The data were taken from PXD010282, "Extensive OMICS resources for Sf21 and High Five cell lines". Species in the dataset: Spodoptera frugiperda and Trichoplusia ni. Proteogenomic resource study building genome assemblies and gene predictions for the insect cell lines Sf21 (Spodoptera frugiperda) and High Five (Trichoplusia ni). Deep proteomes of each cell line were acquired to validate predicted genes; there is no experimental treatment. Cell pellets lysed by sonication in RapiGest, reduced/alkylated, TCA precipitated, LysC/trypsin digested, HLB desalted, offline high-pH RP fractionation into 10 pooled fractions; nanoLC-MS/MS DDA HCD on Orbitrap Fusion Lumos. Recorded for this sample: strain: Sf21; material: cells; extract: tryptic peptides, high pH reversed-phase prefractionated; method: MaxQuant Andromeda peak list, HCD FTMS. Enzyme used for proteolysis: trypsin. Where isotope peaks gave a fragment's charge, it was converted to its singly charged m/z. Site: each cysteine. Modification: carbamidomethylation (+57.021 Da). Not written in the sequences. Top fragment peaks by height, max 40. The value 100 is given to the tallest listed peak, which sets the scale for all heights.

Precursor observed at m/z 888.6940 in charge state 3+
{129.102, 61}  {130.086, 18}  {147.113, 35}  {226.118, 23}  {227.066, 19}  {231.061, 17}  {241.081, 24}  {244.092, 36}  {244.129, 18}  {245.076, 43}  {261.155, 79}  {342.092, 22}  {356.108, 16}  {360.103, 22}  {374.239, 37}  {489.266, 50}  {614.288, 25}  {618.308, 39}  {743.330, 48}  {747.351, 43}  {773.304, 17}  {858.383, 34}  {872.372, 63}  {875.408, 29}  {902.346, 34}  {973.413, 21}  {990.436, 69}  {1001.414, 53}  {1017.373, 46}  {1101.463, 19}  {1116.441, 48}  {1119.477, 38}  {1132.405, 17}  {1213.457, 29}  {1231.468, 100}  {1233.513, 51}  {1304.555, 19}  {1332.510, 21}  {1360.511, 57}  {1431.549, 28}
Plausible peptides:
1. VDGRGEEEEDDEANEDQEEDLNK | almost certain, 99%
PTMs: none | Theoretical neutral mass: 2663.0591 Da | Matched intensity: 92% | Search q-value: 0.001
Explained peaks:
{129.102, 61}[y1-H2O+]  {130.086, 18}[y1-NH3+]  {147.113, 35}[y1+]  {226.118, 23}[none]  {227.066, 19}[internal ED-H2O]  {231.061, 17}[internal DD]  {241.081, 24}[none]  {244.092, 36}[internal NE]  {244.129, 18}[a3+]  {245.076, 43}[internal ED]  {261.155, 79}[y2+]  {342.092, 22}[internal EDD-H2O]  {356.108, 16}[none]  {360.103, 22}[internal EDD]  {374.239, 37}[y3+]  {489.266, 50}[y4+]  {614.288, 25}[b6+]  {618.308, 39}[y5+]  {743.330, 48}[b7+]  {747.351, 43}[y6+]  {773.304, 17}[b14++]  {858.383, 34}[y7-NH3+]  {872.372, 63}[b8+]  {875.408, 29}[y7+]  {902.346, 34}[none]  {973.413, 21}[y8-NH3+]  {990.436, 69}[y8+]  {1001.414, 53}[b9+]  {1017.373, 46}[y17-NH3++]  {1101.463, 19}[y9-H2O+]  {1116.441, 48}[b10+]  {1119.477, 38}[y9+]  {1132.405, 17}[none]  {1213.457, 29}[b11-H2O+]  {1231.468, 100}[b11+]  {1233.513, 51}[y10+]  {1304.555, 19}[y11+]  {1332.510, 21}[a12+]  {1360.511, 57}[b12+]  {1431.549, 28}[b13+]